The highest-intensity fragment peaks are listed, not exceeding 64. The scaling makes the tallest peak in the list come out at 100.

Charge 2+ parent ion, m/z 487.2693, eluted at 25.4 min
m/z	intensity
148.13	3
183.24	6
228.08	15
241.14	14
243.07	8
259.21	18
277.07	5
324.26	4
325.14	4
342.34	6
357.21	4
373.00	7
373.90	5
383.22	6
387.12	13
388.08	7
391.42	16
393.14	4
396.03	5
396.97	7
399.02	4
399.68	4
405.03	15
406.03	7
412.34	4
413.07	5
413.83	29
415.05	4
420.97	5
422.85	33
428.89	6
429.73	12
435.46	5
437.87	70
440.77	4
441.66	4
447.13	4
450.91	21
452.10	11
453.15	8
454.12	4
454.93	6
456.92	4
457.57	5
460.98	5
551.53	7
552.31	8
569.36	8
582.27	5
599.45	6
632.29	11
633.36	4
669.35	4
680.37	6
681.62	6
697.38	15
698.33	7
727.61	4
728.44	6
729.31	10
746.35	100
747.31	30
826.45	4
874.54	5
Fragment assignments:
y1	148.13
y2	277.07
y3	405.03
y5	632.29
y6	746.35
y7++	437.87
b2	228.08
b5	569.36
b6	697.38
b7	826.45
b7++	413.83
y3-H2O	387.12
y6-NH3	729.31
b3-H2O	324.26
b5-NH3	552.31
b6-NH3	680.37
y5 isotope	633.36
b6 isotope	698.33
y6 isotope	747.31
Interpretation: VKNKVQEE
Posterior probability: 99%
Other contenders: nothing close
Theoretical neutral mass: 972.5240 Da
Matched intensity: 53%
Backbone bonds with an ion: 6 of 7

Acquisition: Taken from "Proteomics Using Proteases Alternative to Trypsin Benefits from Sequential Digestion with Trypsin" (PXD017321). Taxon: Schizosaccharomyces pombe OY26. Recorded for this sample: strain: oy26; material: whole cell lysate; extract: in-gel digest with GluC. Protease used: Glu-C. Recorded with CID fragmentation (instrument: LTQ Orbitrap Elite). MS2 resolution: low (0.5 m/z tolerance).